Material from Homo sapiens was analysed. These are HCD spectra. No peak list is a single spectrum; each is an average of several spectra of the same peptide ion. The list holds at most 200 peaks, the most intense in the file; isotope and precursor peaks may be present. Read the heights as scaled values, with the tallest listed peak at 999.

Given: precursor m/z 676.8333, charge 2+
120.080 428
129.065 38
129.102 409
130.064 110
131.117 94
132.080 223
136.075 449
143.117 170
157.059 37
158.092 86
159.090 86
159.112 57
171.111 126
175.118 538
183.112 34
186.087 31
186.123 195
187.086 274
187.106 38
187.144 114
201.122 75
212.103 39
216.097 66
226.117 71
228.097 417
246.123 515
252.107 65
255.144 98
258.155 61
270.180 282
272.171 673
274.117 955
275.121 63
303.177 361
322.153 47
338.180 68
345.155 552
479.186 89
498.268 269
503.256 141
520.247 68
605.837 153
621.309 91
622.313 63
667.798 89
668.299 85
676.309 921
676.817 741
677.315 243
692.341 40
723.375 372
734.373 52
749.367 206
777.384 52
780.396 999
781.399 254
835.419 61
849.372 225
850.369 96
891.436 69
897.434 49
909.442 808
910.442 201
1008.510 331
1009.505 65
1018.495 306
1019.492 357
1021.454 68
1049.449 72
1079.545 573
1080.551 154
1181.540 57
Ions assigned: [(175.118, "y_1 +R"), (272.171, "y_2 +P"), (498.268, "y_4 +PE"), (723.375, "y_6 +PQ"), (780.396, "y_7 +G"), (909.442, "y_8 +E"), (1008.510, "y_9 +V"), (1079.545, "y_10 +A"), (274.117, "b_2 +SW"), (345.155, "b_3 +A"), (158.092, "y_1-NH3"), (255.144, "y_2-NH3"), (891.436, "y_8-H2O"), (246.123, "a_2"), (143.117, "int AV-CO"), (171.111, "int AV"), (226.117, "int PQ"), (159.090, "W immonium"), (275.121, "b_2 isotope"), (781.399, "y_7 isotope"), (910.442, "y_8 isotope"), (1009.505, "y_9 isotope"), (1080.551, "y_10 isotope")]
Ranking:
* SWAVEGPQPEPR [99%]
PTMs: none; Intensity explained: 49%; Backbone bonds with an ion: 8 of 11